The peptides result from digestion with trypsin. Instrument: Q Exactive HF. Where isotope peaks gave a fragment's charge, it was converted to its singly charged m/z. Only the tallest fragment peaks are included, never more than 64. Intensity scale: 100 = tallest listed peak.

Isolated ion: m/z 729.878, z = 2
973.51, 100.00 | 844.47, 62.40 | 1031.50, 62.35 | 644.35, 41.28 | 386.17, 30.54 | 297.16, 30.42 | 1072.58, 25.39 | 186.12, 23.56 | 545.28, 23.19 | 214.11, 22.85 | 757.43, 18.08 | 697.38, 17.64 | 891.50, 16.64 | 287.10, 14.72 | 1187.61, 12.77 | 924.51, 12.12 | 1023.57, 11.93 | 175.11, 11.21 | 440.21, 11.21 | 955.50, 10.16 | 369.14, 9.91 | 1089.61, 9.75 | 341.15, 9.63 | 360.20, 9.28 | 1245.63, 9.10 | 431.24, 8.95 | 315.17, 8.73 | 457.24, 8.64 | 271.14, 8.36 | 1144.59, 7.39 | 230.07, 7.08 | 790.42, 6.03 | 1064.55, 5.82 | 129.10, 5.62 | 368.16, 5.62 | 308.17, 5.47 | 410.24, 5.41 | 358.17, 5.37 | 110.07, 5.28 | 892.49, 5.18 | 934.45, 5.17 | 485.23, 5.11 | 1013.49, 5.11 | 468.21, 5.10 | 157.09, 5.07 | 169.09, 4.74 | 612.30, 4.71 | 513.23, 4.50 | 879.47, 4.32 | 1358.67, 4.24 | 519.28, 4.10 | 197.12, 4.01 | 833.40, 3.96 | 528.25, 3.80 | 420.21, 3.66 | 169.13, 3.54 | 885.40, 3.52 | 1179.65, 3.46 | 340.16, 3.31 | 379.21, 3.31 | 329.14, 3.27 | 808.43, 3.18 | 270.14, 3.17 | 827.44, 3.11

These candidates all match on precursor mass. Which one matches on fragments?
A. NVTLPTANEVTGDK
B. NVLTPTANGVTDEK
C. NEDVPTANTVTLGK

A, i.e. NVTLPTANEVTGDK.

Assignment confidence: 99%
Annotation: 420.21 [y4]; 519.28 [y5]; 833.40 [y8]; 934.45 [y9]; 1031.50 [y10]; 1144.59 [y11]; 1245.63 [y12]; 315.17 [b3]; 1013.49 [y10-H2O]; 297.16 [b3-H2O]; 410.24 [b4-H2O]; 513.23 [PTANE internal]; 612.30 [PTANEV internal]
Probably mixed in: VGNDVESIVNAGQR/2 at m/z 729.37, with 271.14 [b3]; 360.20 [y3]; 386.17 [b4]; 431.24 [y4]; 545.28 [y5]; 644.35 [y6]; 757.43 [y7]; 844.47 [y8]; 973.51 [y9]; 1072.58 [y10]; 1187.61 [y11]; 1358.67 [y13]